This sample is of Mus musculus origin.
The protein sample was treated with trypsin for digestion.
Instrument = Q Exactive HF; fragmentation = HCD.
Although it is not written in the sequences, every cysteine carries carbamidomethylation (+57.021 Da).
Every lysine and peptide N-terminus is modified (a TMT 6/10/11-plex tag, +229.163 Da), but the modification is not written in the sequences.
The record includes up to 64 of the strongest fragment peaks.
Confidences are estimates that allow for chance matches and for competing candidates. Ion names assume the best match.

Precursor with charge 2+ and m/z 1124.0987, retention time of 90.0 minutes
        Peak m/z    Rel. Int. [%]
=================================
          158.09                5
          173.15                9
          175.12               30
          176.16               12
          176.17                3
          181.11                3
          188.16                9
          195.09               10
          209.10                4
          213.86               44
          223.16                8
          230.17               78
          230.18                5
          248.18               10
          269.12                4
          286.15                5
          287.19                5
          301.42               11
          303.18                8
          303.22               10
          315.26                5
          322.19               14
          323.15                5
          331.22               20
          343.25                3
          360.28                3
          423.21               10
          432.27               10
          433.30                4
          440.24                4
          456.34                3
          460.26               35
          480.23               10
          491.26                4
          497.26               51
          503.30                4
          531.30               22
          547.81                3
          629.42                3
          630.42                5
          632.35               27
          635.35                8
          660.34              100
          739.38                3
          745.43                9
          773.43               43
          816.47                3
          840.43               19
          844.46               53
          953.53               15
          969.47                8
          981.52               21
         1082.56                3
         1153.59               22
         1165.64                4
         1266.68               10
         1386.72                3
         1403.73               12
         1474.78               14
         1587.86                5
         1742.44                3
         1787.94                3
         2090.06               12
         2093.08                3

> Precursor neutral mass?
Subtract 1.00728 from the m/z and multiply the result by 2: 2246.183 Da.

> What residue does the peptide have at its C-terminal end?
Arginine, symbol R.

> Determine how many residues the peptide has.
Residue count: 18.

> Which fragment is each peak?
m/z 158.09: y1-NH3+
m/z 175.12: y1+
m/z 181.11: int(AH-CO)
m/z 195.09: int(GH)
m/z 209.10: int(AH)
m/z 230.17: cleaved tag
m/z 286.15: y2-NH3+
m/z 303.18: y2+
m/z 303.22: a1+
m/z 322.19: int(IAH)
m/z 323.15: int(GHQ)
m/z 331.22: b1+
m/z 423.21: y3-NH3+
m/z 432.27: a2+
m/z 440.24: y3+
m/z 460.26: b2+
m/z 480.23: y4-NH3+
m/z 497.26: y4+
m/z 503.30: a3+
m/z 531.30: b3+
m/z 632.35: a4+
m/z 660.34: b4+
m/z 739.38: y6+
m/z 745.43: a5+
m/z 773.43: b5+
m/z 816.47: a6+
m/z 840.43: y7+
m/z 844.46: b6+
m/z 953.53: a7+
m/z 969.47: y8+
m/z 981.52: b7+
m/z 1082.56: y9+
m/z 1153.59: y10+
m/z 1165.64: b9+
m/z 1266.68: y11+
m/z 1386.72: y12-NH3+
m/z 1403.73: y12+
m/z 1474.78: y13+
m/z 1587.86: y14+
m/z 1787.94: y16+

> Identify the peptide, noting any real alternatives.
TEAEIAHIALETLEGHQR [very strong, 99%]

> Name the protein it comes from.
Flotillin-1 (Flot1, O08917), residues 92 to 109 (shared; other genes: 1).

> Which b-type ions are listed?
b1, b2, b3, b4, b5, b6, b7 and b9.

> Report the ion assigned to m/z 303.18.
The ion y2+ accounts for m/z 303.18: the last 2 residues (QR), charge 1+.

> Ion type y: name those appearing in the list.
y1, y2, y3, y4, y6, y7, y8, y9, y10, y11, y12, y13, y14 and y16.